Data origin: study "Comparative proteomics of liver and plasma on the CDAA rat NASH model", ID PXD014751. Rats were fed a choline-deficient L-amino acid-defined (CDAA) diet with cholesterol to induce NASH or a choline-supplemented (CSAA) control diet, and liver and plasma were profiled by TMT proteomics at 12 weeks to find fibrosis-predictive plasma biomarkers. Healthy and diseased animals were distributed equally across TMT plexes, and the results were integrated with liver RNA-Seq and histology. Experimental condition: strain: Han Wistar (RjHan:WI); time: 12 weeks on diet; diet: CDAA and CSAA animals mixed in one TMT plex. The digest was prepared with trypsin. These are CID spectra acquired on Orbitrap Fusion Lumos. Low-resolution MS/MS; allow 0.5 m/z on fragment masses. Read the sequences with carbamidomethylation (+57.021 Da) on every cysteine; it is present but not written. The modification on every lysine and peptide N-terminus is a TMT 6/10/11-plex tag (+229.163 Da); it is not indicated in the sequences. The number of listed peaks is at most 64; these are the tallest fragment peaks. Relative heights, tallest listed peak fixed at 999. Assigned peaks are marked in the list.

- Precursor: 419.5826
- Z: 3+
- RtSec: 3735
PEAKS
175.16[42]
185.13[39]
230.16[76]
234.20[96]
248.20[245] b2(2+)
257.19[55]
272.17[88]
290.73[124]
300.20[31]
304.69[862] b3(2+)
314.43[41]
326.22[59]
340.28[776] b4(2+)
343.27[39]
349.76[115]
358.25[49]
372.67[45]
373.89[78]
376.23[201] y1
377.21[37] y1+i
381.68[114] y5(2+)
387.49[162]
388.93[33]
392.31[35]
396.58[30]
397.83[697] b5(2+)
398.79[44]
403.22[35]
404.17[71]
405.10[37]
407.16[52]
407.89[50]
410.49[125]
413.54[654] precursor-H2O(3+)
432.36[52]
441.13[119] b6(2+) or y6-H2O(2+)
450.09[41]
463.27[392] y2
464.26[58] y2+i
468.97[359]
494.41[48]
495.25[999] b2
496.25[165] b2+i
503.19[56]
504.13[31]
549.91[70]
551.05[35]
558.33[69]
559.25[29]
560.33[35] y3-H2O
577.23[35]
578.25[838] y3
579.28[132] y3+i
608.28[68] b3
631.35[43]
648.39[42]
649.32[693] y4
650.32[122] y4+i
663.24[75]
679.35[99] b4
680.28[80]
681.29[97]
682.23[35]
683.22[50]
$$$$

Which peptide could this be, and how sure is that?
QHLADSK
Confidence in the match: firm, 99%

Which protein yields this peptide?
Antithrombin-III (SERPINC1, P41361, Bos taurus), residues 97 to 103; the same sequence is also encoded elsewhere (other genes: 2).

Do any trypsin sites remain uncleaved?
Missed cleavages: none.

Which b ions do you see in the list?
b2, b3, b4 and b5.

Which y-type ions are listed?
y1, y2, y3, y4 and y5.